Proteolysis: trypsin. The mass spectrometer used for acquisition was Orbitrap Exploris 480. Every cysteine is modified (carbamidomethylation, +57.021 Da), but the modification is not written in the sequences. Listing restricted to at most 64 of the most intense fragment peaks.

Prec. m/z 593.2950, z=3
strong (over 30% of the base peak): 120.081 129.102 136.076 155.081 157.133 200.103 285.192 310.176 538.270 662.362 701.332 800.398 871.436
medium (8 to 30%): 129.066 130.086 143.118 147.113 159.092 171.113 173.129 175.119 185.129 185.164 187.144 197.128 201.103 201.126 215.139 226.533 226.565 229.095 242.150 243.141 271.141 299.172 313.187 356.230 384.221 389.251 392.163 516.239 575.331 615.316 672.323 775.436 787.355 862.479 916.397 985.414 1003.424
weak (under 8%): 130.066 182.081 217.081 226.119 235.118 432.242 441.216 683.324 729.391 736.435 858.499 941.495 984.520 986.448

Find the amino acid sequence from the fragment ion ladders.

The precursor at m/z 593.2950 with charge 3+ has a neutral mass of 1776.863 Da.

y ladder as read from the C-terminus, with water plus a proton (19.018) as the base:
y1 175.119: +156.101 = R
y3 389.251: +214.132 = perhaps L/I + T (order unknown)
y4 575.331: +186.080 = W
y5 662.362: +87.031 = S
y6 775.436: +113.074 = L/I
y7 862.479: +87.043 = S
Taking the last y ion from MH+ leaves 915.39 = unidentified residues

b-ion series, N-terminus onward, starting at 1.007 (a proton):
b ion 516.239: +515.232 = unidentified residues
b ion 615.316: +99.077 = V
b ion 672.323: +57.007 = G
b ion 787.355: +115.032 = D
b ion 916.397: +129.042 = E
b ion 1003.424: +87.027 = S

So far the sequence reads {515.232}VGDESLSW{214.132}R, with masses in place of the unread parts. L stands for leucine or isoleucine, which have the same mass.

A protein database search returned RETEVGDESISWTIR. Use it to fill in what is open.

515.232: RETE, 515.234 by calculation
214.132: TI, 214.132 by calculation
Its calculated mass is 1776.864 Da, and the precursor gives 1776.863.

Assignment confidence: secure
Peak labels: 662.36 y5; 787.36 b7; 575.33 y4; 985.41 b9-H2O; 516.24 b4; 175.12 y1; 862.48 y7; 1003.42 b9; 775.44 y6; 916.40 b8; 615.32 b5; 389.25 y3; 672.32 b6; 159.09 imm(W)